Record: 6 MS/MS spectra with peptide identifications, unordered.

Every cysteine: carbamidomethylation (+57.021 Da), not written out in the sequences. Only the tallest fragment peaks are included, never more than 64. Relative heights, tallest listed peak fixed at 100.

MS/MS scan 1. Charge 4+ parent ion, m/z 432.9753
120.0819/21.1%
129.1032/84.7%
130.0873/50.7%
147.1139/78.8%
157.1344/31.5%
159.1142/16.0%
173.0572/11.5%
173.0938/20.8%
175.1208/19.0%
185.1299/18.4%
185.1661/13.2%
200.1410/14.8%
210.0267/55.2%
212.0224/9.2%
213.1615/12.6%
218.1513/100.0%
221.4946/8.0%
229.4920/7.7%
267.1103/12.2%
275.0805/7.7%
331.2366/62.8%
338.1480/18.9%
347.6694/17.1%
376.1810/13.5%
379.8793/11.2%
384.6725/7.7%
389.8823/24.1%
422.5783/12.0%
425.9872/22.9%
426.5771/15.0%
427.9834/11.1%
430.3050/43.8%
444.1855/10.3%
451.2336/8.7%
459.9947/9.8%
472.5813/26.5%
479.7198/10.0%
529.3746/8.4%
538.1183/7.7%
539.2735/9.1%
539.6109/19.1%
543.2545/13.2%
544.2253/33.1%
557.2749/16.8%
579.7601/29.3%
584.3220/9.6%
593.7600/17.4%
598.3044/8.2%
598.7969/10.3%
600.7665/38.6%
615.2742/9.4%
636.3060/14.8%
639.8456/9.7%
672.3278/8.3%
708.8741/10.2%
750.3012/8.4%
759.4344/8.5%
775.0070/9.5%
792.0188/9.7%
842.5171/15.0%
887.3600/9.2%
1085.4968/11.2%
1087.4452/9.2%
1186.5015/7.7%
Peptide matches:
1. LAEHFEKDDDVVIAK (0.99)
Explained peaks:
120.0819/21.1% Imm-F
129.1032/84.7% y1-H2O
130.0873/50.7% y1-NH3
147.1139/78.8% y1
157.1344/31.5% a2
159.1142/16.0% unknown
173.0572/11.5% unknown
173.0938/20.8% unknown
175.1208/19.0% unknown
185.1299/18.4% b2
185.1661/13.2% internal-VI-CO
200.1410/14.8% y2-H2O
210.0267/55.2% unknown
212.0224/9.2% unknown
213.1615/12.6% internal-VI
218.1513/100.0% y2
221.4946/8.0% unknown
229.4920/7.7% unknown
267.1103/12.2% internal-EH
275.0805/7.7% unknown
331.2366/62.8% y3
338.1480/18.9% internal-AEH
347.6694/17.1% unknown
376.1810/13.5% unknown
379.8793/11.2% unknown
384.6725/7.7% unknown
389.8823/24.1% unknown
422.5783/12.0% unknown
425.9872/22.9% unknown
426.5771/15.0% unknown
427.9834/11.1% unknown
430.3050/43.8% y4
444.1855/10.3% unknown
451.2336/8.7% b4
459.9947/9.8% unknown
472.5813/26.5% y12³⁺
479.7198/10.0% unknown
529.3746/8.4% y5
538.1183/7.7% unknown
539.2735/9.1% y14³⁺
539.6109/19.1% unknown
543.2545/13.2% b9²⁺
544.2253/33.1% unknown
557.2749/16.8% unknown
579.7601/29.3% unknown
584.3220/9.6% unknown
593.7600/17.4% unknown
598.3044/8.2% b5
598.7969/10.3% unknown
600.7665/38.6% b10²⁺
615.2742/9.4% unknown
636.3060/14.8% unknown
639.8456/9.7% unknown
672.3278/8.3% unknown
708.8741/10.2% unknown
750.3012/8.4% unknown
759.4344/8.5% y7
775.0070/9.5% unknown
792.0188/9.7% unknown
842.5171/15.0% unknown
887.3600/9.2% unknown
1085.4968/11.2% b9
1087.4452/9.2% unknown
1186.5015/7.7% unknown

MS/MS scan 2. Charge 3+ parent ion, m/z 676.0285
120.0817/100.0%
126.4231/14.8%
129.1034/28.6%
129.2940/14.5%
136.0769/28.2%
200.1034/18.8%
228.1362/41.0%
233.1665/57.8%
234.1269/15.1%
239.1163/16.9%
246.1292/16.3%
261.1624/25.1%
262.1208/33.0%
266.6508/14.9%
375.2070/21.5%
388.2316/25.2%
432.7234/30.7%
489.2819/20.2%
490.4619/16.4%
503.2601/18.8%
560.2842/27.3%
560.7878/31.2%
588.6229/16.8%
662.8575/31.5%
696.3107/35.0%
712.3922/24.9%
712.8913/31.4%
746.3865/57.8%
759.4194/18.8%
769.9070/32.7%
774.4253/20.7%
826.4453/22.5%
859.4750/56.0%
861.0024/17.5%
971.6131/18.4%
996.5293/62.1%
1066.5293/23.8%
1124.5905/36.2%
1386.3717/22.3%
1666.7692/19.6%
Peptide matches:
1. LFNLDVTVQHLQETGVGR (0.99)
Explained peaks:
120.0817/100.0% Imm-F
126.4231/14.8% unknown
129.1034/28.6% unknown
129.2940/14.5% unknown
136.0769/28.2% unknown
200.1034/18.8% unknown
228.1362/41.0% internal-NL
233.1665/57.8% a2
234.1269/15.1% internal-FN-CO
239.1163/16.9% unknown
246.1292/16.3% unknown
261.1624/25.1% b2
262.1208/33.0% internal-FN
266.6508/14.9% unknown
375.2070/21.5% b3
388.2316/25.2% y4
432.7234/30.7% unknown
489.2819/20.2% y5
490.4619/16.4% unknown
503.2601/18.8% unknown
560.2842/27.3% unknown
560.7878/31.2% unknown
588.6229/16.8% unknown
662.8575/31.5% y12²⁺
696.3107/35.0% unknown
712.3922/24.9% y13²⁺
712.8913/31.4% y13²⁺+i
746.3865/57.8% y7
759.4194/18.8% unknown
769.9070/32.7% y14²⁺
774.4253/20.7% unknown
826.4453/22.5% y15²⁺
859.4750/56.0% y8
861.0024/17.5% unknown
971.6131/18.4% unknown
996.5293/62.1% y9
1066.5293/23.8% unknown
1124.5905/36.2% y10
1386.3717/22.3% unknown
1666.7692/19.6% unknown

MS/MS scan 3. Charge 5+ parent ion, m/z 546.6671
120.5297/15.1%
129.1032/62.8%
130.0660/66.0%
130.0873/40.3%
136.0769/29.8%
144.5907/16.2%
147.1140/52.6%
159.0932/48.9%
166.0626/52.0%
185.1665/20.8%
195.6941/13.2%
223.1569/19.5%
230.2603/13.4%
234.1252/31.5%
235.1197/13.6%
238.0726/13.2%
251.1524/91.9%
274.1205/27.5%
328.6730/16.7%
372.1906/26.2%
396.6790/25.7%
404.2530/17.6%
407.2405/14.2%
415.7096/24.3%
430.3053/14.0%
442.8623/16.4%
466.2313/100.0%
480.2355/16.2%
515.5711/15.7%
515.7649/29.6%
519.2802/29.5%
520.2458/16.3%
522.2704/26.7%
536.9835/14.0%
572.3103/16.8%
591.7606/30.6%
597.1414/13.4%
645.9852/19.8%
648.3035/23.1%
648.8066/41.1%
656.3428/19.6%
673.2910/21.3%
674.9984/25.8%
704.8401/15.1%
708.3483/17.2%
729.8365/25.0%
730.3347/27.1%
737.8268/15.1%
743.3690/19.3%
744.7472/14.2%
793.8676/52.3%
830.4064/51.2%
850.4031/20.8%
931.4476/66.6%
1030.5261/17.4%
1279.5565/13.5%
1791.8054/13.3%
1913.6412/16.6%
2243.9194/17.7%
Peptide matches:
1. IHGVDWSPHHEYQLVTSSHDGSIK (0.99)
Explained peaks:
120.5297/15.1% unknown
129.1032/62.8% y1-H2O
130.0660/66.0% unknown
130.0873/40.3% y1-NH3
136.0769/29.8% Imm-Y
144.5907/16.2% unknown
147.1140/52.6% y1
159.0932/48.9% Imm-W
166.0626/52.0% unknown
185.1665/20.8% unknown
195.6941/13.2% unknown
223.1569/19.5% a2
230.2603/13.4% unknown
234.1252/31.5% unknown
235.1197/13.6% internal-PH
238.0726/13.2% unknown
251.1524/91.9% b2
274.1205/27.5% internal-WS
328.6730/16.7% y6²⁺
372.1906/26.2% y7²⁺
396.6790/25.7% unknown
404.2530/17.6% y4
407.2405/14.2% b4
415.7096/24.3% y8²⁺
430.3053/14.0% unknown
442.8623/16.4% unknown
466.2313/100.0% y9²⁺
480.2355/16.2% unknown
515.5711/15.7% unknown
515.7649/29.6% y10²⁺
519.2802/29.5% y5
520.2458/16.3% unknown
522.2704/26.7% b5
536.9835/14.0% unknown
572.3103/16.8% y11²⁺
591.7606/30.6% unknown
597.1414/13.4% unknown
645.9852/19.8% unknown
648.3035/23.1% b11²⁺
648.8066/41.1% unknown
656.3428/19.6% y6
673.2910/21.3% unknown
674.9984/25.8% unknown
704.8401/15.1% unknown
708.3483/17.2% b6
729.8365/25.0% b12²⁺
730.3347/27.1% b12²⁺+i
737.8268/15.1% unknown
743.3690/19.3% y7
744.7472/14.2% unknown
793.8676/52.3% b13²⁺
830.4064/51.2% y8
850.4031/20.8% b14²⁺
931.4476/66.6% y9
1030.5261/17.4% y10
1279.5565/13.5% unknown
1791.8054/13.3% unknown
1913.6412/16.6% unknown
2243.9194/17.7% unknown

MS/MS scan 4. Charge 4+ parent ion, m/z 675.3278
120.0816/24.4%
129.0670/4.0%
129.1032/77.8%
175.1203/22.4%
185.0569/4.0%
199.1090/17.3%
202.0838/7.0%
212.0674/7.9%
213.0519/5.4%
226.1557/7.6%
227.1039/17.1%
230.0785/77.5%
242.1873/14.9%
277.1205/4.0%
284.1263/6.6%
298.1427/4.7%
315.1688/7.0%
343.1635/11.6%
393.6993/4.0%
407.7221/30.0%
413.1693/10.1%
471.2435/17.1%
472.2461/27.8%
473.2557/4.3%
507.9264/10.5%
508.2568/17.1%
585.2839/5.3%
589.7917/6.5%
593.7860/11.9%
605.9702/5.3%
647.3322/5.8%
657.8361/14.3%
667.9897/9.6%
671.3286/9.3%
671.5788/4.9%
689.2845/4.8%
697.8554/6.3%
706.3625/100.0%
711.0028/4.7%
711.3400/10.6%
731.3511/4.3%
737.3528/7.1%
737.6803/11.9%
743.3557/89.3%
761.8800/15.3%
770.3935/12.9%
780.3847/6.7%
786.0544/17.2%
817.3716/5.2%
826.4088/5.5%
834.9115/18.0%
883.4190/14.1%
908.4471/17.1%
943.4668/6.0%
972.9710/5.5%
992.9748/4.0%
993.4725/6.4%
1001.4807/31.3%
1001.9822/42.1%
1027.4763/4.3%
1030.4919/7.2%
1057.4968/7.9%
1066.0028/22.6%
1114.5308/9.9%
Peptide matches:
1. DNLKPEGEFEQPKQDEWRPAER (0.99)
Explained peaks:
120.0816/24.4% Imm-F
129.0670/4.0% unknown
129.1032/77.8% unknown
175.1203/22.4% y1
185.0569/4.0% unknown
199.1090/17.3% internal-PE-CO
202.0838/7.0% a2
212.0674/7.9% b2-H2O
213.0519/5.4% b2-NH3
226.1557/7.6% internal-KP
227.1039/17.1% internal-PE
230.0785/77.5% b2
242.1873/14.9% internal-LK
277.1205/4.0% internal-EF
284.1263/6.6% internal-PEG
298.1427/4.7% internal-PAE
315.1688/7.0% y7³⁺
343.1635/11.6% b3
393.6993/4.0% unknown
407.7221/30.0% y6²⁺
413.1693/10.1% internal-PEGE
471.2435/17.1% y11³⁺
472.2461/27.8% unknown
473.2557/4.3% unknown
507.9264/10.5% unknown
508.2568/17.1% unknown
585.2839/5.3% unknown
589.7917/6.5% y19⁴⁺
593.7860/11.9% y9²⁺
605.9702/5.3% y14³⁺
647.3322/5.8% unknown
657.8361/14.3% y10²⁺
667.9897/9.6% y16³⁺
671.3286/9.3% unknown
671.5788/4.9% unknown
689.2845/4.8% internal-PEGEFE
697.8554/6.3% y11-NH3²⁺
706.3625/100.0% y11²⁺
711.0028/4.7% y17³⁺
711.3400/10.6% y17³⁺+i
731.3511/4.3% unknown
737.3528/7.1% b7-NH3
737.6803/11.9% unknown
743.3557/89.3% y18³⁺
761.8800/15.3% y12-NH3²⁺
770.3935/12.9% y12²⁺
780.3847/6.7% unknown
786.0544/17.2% y19³⁺
817.3716/5.2% unknown
826.4088/5.5% unknown
834.9115/18.0% y13²⁺
883.4190/14.1% b8
908.4471/17.1% y14²⁺
943.4668/6.0% unknown
972.9710/5.5% y15²⁺
992.9748/4.0% y16-NH3²⁺
993.4725/6.4% y16-NH3²⁺+i
1001.4807/31.3% y16²⁺
1001.9822/42.1% y16²⁺+i
1027.4763/4.3% b17-NH3²⁺
1030.4919/7.2% b9
1057.4968/7.9% y17-NH3²⁺
1066.0028/22.6% y17²⁺
1114.5308/9.9% y18²⁺

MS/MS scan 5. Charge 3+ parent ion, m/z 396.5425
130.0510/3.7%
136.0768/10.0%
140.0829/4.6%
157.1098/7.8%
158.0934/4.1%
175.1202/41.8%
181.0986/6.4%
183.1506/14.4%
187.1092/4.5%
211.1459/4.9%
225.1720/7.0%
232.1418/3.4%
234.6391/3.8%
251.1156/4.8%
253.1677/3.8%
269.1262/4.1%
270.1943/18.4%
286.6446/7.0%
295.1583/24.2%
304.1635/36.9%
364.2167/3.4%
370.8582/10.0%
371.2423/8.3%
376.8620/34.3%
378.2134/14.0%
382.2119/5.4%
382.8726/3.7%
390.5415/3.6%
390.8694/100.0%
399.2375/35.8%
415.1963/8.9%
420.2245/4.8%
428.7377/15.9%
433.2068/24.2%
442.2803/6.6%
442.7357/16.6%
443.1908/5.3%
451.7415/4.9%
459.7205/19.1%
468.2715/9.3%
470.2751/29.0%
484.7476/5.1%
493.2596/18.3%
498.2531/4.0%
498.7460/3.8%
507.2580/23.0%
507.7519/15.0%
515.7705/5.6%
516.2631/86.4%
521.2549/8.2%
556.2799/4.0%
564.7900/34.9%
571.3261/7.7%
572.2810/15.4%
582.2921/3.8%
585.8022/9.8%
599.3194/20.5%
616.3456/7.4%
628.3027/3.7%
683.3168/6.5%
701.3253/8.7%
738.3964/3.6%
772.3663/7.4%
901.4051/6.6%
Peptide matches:
1. RLEAEREER (0.99)
Explained peaks:
130.0510/3.7% unknown
136.0768/10.0% unknown
140.0829/4.6% unknown
157.1098/7.8% y1-H2O
158.0934/4.1% y1-NH3
175.1202/41.8% y1
181.0986/6.4% unknown
183.1506/14.4% unknown
187.1092/4.5% unknown
211.1459/4.9% unknown
225.1720/7.0% unknown
232.1418/3.4% unknown
234.6391/3.8% unknown
251.1156/4.8% unknown
253.1677/3.8% b2-NH3
269.1262/4.1% unknown
270.1943/18.4% b2
286.6446/7.0% y4-NH3²⁺
295.1583/24.2% y4²⁺
304.1635/36.9% y2
364.2167/3.4% unknown
370.8582/10.0% unknown
371.2423/8.3% a3
376.8620/34.3% unknown
378.2134/14.0% b6²⁺
382.2119/5.4% b3-NH3
382.8726/3.7% unknown
390.5415/3.6% p-H2O³⁺
390.8694/100.0% p-NH3³⁺
399.2375/35.8% b3
415.1963/8.9% y3-H2O
420.2245/4.8% unknown
428.7377/15.9% unknown
433.2068/24.2% y3
442.2803/6.6% a4
442.7357/16.6% b7²⁺
443.1908/5.3% unknown
451.7415/4.9% unknown
459.7205/19.1% y7²⁺
468.2715/9.3% unknown
470.2751/29.0% b4
484.7476/5.1% unknown
493.2596/18.3% unknown
498.2531/4.0% b8-H2O²⁺
498.7460/3.8% b8-NH3²⁺
507.2580/23.0% b8²⁺
507.7519/15.0% y8-NH3²⁺
515.7705/5.6% unknown
516.2631/86.4% y8²⁺
521.2549/8.2% unknown
556.2799/4.0% unknown
564.7900/34.9% unknown
571.3261/7.7% a5
572.2810/15.4% y4-NH3
582.2921/3.8% b5-NH3
585.8022/9.8% unknown
599.3194/20.5% b5
616.3456/7.4% unknown
628.3027/3.7% unknown
683.3168/6.5% unknown
701.3253/8.7% y5-NH3
738.3964/3.6% b6-NH3
772.3663/7.4% y6-NH3
901.4051/6.6% y7-NH3

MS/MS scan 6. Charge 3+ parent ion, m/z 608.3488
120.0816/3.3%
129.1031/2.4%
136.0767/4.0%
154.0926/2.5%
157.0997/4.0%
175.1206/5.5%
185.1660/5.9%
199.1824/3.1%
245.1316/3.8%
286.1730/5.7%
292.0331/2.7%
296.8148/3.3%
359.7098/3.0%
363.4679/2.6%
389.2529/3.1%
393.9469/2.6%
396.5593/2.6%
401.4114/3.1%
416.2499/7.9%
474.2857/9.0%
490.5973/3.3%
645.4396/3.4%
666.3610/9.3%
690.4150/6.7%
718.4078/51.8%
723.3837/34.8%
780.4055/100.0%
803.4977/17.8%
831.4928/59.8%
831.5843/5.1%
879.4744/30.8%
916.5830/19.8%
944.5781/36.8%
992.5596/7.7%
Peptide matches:
1. RFGLPFLLVGGGGYTIR (0.99)
Explained peaks:
120.0816/3.3% Imm-F
129.1031/2.4% internal-VG-CO
136.0767/4.0% Imm-Y
154.0926/2.5% unknown
157.0997/4.0% internal-VG
175.1206/5.5% y1
185.1660/5.9% unknown
199.1824/3.1% unknown
245.1316/3.8% internal-PF
286.1730/5.7% b5²⁺
292.0331/2.7% unknown
296.8148/3.3% unknown
359.7098/3.0% b6²⁺
363.4679/2.6% unknown
389.2529/3.1% y3
393.9469/2.6% unknown
396.5593/2.6% unknown
401.4114/3.1% unknown
416.2499/7.9% b7²⁺
474.2857/9.0% b4
490.5973/3.3% unknown
645.4396/3.4% unknown
666.3610/9.3% y6
690.4150/6.7% a6
718.4078/51.8% b6
723.3837/34.8% y7
780.4055/100.0% y8
803.4977/17.8% a7
831.4928/59.8% b7
831.5843/5.1% unknown
879.4744/30.8% y9
916.5830/19.8% a8
944.5781/36.8% b8
992.5596/7.7% y10

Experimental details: This one is from Trichoplusia ni. Sample conditions: strain: High Five cells; material: purified recombinant human UBR4/KCMF1/CALM1 complex with copurified insect proteins; extract: HisTrap affinity and size-exclusion purification. Protease: trypsin. Fragmentation was carried out by HCD, with Orbitrap Exploris 480 as the instrument.